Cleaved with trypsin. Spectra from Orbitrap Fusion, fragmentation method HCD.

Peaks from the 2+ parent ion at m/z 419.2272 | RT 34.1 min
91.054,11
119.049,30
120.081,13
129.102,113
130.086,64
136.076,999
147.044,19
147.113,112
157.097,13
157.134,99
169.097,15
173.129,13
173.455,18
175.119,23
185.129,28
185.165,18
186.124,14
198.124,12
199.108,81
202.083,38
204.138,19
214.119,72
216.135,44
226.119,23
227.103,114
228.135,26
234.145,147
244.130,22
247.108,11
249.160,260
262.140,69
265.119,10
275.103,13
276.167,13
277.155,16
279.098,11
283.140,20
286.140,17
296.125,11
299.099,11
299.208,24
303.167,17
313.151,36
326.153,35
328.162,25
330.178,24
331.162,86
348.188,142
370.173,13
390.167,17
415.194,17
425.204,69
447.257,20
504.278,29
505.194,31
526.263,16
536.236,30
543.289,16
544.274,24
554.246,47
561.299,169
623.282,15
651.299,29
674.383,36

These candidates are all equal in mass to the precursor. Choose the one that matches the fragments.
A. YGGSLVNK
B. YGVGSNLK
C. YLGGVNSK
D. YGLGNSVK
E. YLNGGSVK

Candidate C. The matched b and y ions number 2 for A, 2 for B, 8 for C, 4 for D and 5 for E.

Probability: 99%
Labelled peaks:
y1 147.113
y2 234.145
y3 348.188
y4 447.257
y5 504.278
y6 561.299
y7 674.383
b2 277.155
y1-H2O 129.102
y1-NH3 130.086
y2-H2O 216.135
y3-H2O 330.178
y3-NH3 331.162
y5-NH3^2 244.130
y6-H2O 543.289
y6-NH3 544.274
a2 249.160
int. GV 157.097
int. VN-CO 186.124
int. NS 202.083
int. VN 214.119
int. LGG 228.135
int. GGVN 328.162
immonium Y 136.076